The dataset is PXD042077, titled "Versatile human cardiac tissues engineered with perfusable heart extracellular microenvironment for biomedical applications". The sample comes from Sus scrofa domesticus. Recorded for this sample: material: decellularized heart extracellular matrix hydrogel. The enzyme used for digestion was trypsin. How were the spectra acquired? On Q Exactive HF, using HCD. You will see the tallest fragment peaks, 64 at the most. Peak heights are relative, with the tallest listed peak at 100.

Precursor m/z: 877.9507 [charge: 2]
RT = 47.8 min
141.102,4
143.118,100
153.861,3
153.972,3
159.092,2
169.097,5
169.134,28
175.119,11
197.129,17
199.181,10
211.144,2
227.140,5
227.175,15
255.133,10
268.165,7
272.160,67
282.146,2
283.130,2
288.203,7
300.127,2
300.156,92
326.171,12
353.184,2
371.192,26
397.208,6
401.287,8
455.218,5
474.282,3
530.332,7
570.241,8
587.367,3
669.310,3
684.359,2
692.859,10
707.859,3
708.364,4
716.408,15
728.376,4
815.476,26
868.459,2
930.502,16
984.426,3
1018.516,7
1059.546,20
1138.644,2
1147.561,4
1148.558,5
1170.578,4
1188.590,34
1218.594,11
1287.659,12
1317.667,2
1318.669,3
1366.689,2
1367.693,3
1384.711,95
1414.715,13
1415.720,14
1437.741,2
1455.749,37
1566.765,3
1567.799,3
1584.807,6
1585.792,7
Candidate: [+57.0215]-LEAPVEEDVWEILR - 50% / none of these - 50%
Peak identities: internal AP-28 (141.102), a1 (143.118), Imm-W (159.092), internal AP (169.097), internal PV-28 (169.134), y1 (175.119), internal PV (197.129), internal IL-28 (199.181), internal IL (227.175), internal APV (268.165), a2 (272.160), b2-18 (282.146), y2 (288.203), b2 (300.156), internal PVE (326.171), b3-18 (353.184), b3 (371.192), internal EAPV (397.208), y3 (401.287), y4 (530.332), internal PVEED (570.241), internal PVEEDV (669.310), y11^2 (692.859), y5 (716.408), y12^2 (728.376), y6 (815.476), y7 (930.502), y8 (1059.546), y9-18 (1170.578), y9 (1188.590), y10 (1287.659), y11-18 (1366.689), y11-17 (1367.693), y11 (1384.711), y12-18 (1437.741), y12 (1455.749)